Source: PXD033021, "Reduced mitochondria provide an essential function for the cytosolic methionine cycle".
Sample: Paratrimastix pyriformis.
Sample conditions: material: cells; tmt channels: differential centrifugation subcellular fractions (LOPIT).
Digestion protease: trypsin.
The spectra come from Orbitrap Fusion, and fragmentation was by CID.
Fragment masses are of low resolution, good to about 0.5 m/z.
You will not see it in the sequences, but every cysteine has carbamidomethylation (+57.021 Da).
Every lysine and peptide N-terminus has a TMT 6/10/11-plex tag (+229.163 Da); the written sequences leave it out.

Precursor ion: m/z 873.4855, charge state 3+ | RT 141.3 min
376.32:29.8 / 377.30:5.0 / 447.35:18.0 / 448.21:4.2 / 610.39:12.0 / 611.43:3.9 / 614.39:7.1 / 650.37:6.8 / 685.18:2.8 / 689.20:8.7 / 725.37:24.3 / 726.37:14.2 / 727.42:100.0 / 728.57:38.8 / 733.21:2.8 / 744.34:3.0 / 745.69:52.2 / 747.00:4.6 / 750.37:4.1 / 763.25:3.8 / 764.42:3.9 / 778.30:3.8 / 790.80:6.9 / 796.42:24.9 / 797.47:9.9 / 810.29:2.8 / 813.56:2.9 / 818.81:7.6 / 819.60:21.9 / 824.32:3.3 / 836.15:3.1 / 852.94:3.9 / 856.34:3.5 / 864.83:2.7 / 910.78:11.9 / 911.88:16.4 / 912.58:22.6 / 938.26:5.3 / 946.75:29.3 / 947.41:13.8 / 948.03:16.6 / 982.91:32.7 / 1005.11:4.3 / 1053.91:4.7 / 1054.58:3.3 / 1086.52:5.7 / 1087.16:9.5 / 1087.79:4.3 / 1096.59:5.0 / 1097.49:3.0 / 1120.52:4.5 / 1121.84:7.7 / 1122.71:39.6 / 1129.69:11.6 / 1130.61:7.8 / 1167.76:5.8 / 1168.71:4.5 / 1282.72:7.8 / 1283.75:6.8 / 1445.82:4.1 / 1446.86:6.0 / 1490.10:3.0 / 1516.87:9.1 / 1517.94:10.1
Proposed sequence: AIEALPPAQQQLFWADYAK (99%)
PTMs: only the fixed ones; Theoretical neutral mass: 2617.4310 Da; Mass error: +1.4 ppm; Share of listed intensity explained: 58%; Source protein: Long chain acyl-CoA synthetase 7 (PAPYR_3713, A0ABQ8ULD1); Taxon: Paratrimastix pyriformis; Precursor neutral mass: 2617.435 Da
Assignments:
ion	m/z
y1	376.32
y2	447.35
y3	610.39
y4	725.37
y5	796.42
y7	1129.69
y14^2	946.75
b4	614.39
b5	727.42
b11^2	689.20
b12^2	745.69
b14^2	911.88
b15^2	947.41
b16^2	1005.11
b17^2	1086.52
y1 M+1	377.30
y2 M+1	448.21
y3 M+1	611.43
y4 M+1	726.37
b5 M+1	728.57
y5 M+1	797.47
y7 M+1	1130.61